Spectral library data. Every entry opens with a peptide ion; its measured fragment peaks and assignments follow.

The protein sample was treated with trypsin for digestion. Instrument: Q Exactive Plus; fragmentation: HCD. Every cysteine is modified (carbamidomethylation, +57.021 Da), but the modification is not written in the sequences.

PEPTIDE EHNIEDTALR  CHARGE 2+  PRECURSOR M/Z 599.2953
<peaks>
84.04  16% [imm E-18]
84.08  17%
86.10  27% [imm L/I]
87.06  8% [imm N]
88.04  8% [imm D]
92.86  4%
101.07  4%
102.06  18% [a1]
110.07  85% [imm H]
112.09  7% [imm R-17]
115.09  7%
120.08  14%
129.10  26%
130.09  10%
133.04  45%
136.08  100%
147.11  13%
156.08  4%
158.09  11% [y1-17]
166.06  19%
175.12  54% [y1]
176.08  11%
183.11  16%
200.14  7%
201.12  33%
204.08  6%
211.11  4%
216.10  14%
217.08  14% [int(DT)]
218.06  7%
221.10  42%
235.14  32%
239.11  10% [a2]
245.08  13% [int(ED)]
246.16  4%
249.07  4%
249.10  60% [b2-18]
250.08  9%
252.11  4% [int(HN)]
263.14  9%
267.11  51% [b2]
280.13  4%
315.17  4%
363.14  28% [b3-18]
369.22  6%
381.15  11% [b3]
448.23  4%
456.29  8%
460.29  31% [y4]
495.25  9%
534.77  8% [y9^2+]
575.31  14% [y5]
582.28  6%
594.33  7%
595.34  8%
626.33  9%
681.32  8%
704.36  25% [y6]
714.34  7%
809.38  11%
817.43  22%
850.45  10%
931.48  43% [y8]
1025.49  4%
</peaks>
Conf.: 99%

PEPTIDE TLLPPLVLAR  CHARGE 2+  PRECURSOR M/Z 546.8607
<peaks>
84.04  3%
84.08  4%
85.51  2%
86.10  85% [imm L/I]
86.10  2%
92.86  19%
93.48  2%
98.06  4%
101.07  10%
102.06  2%
110.07  3%
111.20  2%
118.21  2%
120.08  16%
126.05  4%
129.10  2%
130.07  7%
136.08  4%
152.16  2%
158.09  2% [y1-17]
163.24  2%
173.13  3%
175.12  14% [y1]
183.15  20% [int(LP-28)]
187.14  100% [a2]
195.11  2% [int(PP)]
204.18  2%
208.35  2%
211.14  10% [int(LP)]
215.12  2%
215.14  68% [b2]
227.43  2%
262.15  2%
310.21  3% [b3-18]
334.73  8% [y6^2+]
359.24  2% [y3]
383.25  14% [y7^2+]
407.26  4% [b4-18]
458.31  8% [y4]
571.39  3% [y5]
668.44  21% [y6]
694.60  3%
748.47  3% [y7-17]
765.50  41% [y7]
878.59  3% [y8]
</peaks>
Conf.: 99%

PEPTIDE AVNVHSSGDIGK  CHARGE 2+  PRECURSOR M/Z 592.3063
<peaks>
84.04  6%
84.08  78% [imm K-17]
86.10  36% [imm L/I]
87.06  23% [imm N]
92.86  10%
92.86  5%
101.11  4% [imm K]
110.07  85% [imm H]
121.13  3%
129.10  100% [y1-18]
130.09  32% [y1-17]
141.10  13%
141.26  3%
143.12  71% [a2]
147.11  47% [y1]
150.97  4%
156.26  3%
159.09  3%
166.06  4%
169.10  12%
171.11  57% [b2]
175.12  20%
186.12  52% [y2-18]
187.11  5% [y2-17]
204.13  81% [y2]
209.13  5%
214.12  12% [int(VN)]
225.10  12% [int(HS)]
237.14  5% [int(VH)]
285.16  66% [b3]
290.46  3%
317.22  35% [y3]
318.13  4%
332.71  3%
347.12  5% [int(SSGD)]
351.18  6% [int(NVH)]
355.07  4%
356.23  6% [a4]
384.23  5% [b4]
394.93  3%
400.70  12% [y8^2+]
466.17  5%
476.26  4%
484.18  22%
493.29  7% [a5]
507.25  6%
515.28  5%
521.28  6% [b5]
569.27  4%
576.30  13% [y6]
597.26  5%
654.28  4%
663.33  31% [y7]
697.29  6%
782.38  5% [y8-18]
800.39  28% [y8]
808.89  4%
867.39  13% [b9]
900.46  4%
931.70  4%
944.47  5%
</peaks>
Conf.: 99%

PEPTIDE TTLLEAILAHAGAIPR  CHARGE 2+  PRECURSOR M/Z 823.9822
<peaks>
120.08  100%
129.10  29%
130.06  10%
130.09  8%
136.08  65%
141.10  8%
143.12  8%
157.10  7%
159.09  27%
169.10  21%
169.13  8%
171.11  12%
175.12  30% [y1]
183.15  9%
185.09  24% [b2-18]
185.13  9%
187.14  9%
197.13  9%
199.18  12%
203.10  15% [b2]
211.14  9%
212.10  13%
215.14  8%
226.12  19%
227.10  8%
227.17  12%
228.13  8%
233.16  49%
244.09  8%
249.16  27%
255.14  7% [y2-17]
261.16  32%
268.16  13%
272.17  16% [y2]
276.17  11%
279.13  15%
283.14  8%
284.19  14%
298.18  37% [b3-18]
314.17  11% [int(LEA)]
316.19  14% [b3]
318.18  20%
326.17  8%
372.22  9%
403.27  8%
404.27  10%
432.27  7%
498.26  8%
500.28  21%
513.31  8% [y5]
521.28  7%
584.35  16% [y6]
629.35  8% [b6]
721.41  25% [y7]
779.37  7%
780.37  8%
792.45  32% [y8]
905.53  42% [y9]
976.50  7%
1018.61  20% [y10]
1089.66  20% [y11]
1147.60  11%
1218.69  29% [y12]
1348.70  21%
</peaks>
Conf.: 99%